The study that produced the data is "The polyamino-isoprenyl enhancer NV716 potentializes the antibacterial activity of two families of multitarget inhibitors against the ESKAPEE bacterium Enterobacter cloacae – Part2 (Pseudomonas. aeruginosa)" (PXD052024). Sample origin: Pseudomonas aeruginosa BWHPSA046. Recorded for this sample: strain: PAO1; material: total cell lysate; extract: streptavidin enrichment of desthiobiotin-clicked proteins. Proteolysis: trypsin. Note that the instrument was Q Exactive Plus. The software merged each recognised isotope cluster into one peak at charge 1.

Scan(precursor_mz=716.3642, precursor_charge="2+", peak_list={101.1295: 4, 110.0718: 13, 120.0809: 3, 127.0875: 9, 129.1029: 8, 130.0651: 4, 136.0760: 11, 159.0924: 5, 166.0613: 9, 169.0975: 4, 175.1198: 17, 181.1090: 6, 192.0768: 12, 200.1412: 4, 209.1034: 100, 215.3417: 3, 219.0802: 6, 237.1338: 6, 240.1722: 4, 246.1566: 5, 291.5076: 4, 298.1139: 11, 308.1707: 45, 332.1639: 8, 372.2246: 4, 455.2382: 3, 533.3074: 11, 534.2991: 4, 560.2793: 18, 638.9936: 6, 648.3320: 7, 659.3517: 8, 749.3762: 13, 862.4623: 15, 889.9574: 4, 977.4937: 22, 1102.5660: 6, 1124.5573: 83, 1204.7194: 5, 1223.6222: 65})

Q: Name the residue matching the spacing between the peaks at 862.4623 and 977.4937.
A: The spacing comes out at 115.0314. That corresponds to aspartate (D), residue mass 115.0269.

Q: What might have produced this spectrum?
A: AHVFDLTDSSLAR (prob. 99%)

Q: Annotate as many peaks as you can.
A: 110.0718 (imm. H), 120.0809 (imm. F), 175.1198 (y1), 181.1090 (a2), 209.1034 (b2), 237.1338 (HV internal), 246.1566 (y2), 308.1707 (b3), 455.2382 (b4), 533.3074 (y5), 648.3320 (y6), 749.3762 (y7), 862.4623 (y8), 977.4937 (y9), 1124.5573 (y10), 1223.6222 (y11)

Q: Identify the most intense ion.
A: The identity of the m/z 209.1034 peak is b2: the first 2 residues (AH), charge 1+.

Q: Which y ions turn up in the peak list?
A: y1, y2, y5, y6, y7, y8, y9, y10 and y11.

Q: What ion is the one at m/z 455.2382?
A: m/z 455.2382 is due to b4, that is, the first 4 residues (AHVF), charge 1+.

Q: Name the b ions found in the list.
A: b2, b3 and b4.